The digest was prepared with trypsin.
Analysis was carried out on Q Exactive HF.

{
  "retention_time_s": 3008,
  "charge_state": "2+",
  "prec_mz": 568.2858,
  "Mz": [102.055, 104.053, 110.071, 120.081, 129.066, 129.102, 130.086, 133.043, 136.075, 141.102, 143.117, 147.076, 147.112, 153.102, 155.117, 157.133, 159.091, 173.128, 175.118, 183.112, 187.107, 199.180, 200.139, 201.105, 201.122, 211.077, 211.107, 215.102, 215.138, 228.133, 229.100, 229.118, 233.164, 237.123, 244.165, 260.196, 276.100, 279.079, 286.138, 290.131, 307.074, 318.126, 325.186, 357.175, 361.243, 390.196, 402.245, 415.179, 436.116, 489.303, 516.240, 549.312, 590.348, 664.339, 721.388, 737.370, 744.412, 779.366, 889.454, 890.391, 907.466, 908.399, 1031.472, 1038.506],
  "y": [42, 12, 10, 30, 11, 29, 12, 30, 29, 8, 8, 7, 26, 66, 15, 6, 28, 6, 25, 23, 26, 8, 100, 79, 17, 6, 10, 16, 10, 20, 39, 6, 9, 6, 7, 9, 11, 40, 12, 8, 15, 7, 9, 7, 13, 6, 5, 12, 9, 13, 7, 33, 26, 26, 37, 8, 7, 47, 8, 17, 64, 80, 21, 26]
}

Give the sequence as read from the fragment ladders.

The 2+ precursor at m/z 568.2858 corresponds to a neutral mass of 1134.557 Da.

The y-ion series, read from the C-terminus, with a start of 19.018 (water plus a proton):
y1 147.112: +128.094 = K
y2 260.196: +113.084 = L/I
y3 361.243: +101.047 = T
y(n) 489.303: +128.060 = a gap consistent with Q, or A + G
y(n) 590.348: +101.045 = T
y(n) 721.388: +131.040 = M
y(n) 907.466: +186.078 = W
y(n) 1038.506: +131.040 = M
Going from the last y ion to the whole peptide (MH+): 97.06 = P

Start at 1.007 (a proton) and follow the b series from the N-terminus:
b2 229.100: +228.093 = a gap consistent with D + L/I, or E + V, or M + P, or N + N
b3 415.179: +186.079 = W

So far the sequence reads PMWMT{128.060}TLK, with masses in place of the unread parts. I and L are not distinguished.

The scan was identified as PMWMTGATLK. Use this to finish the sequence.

GA weighs 128.059, for the gap of 128.060.
Calculated mass 1134.557 Da; observed 1134.557 Da.

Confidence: 0.99
Assigned peaks: 104.053: imm M, 129.102: y1-H2O, 130.086: y1-NH3, 147.112: y1, 159.091: imm W, 201.105: a2, 229.100: b2, 260.196: y2, 361.243: y3, 415.179: b3, 489.303: y5, 590.348: y6, 721.388: y7, 889.454: y8-H2O, 907.466: y8, 1038.506: y9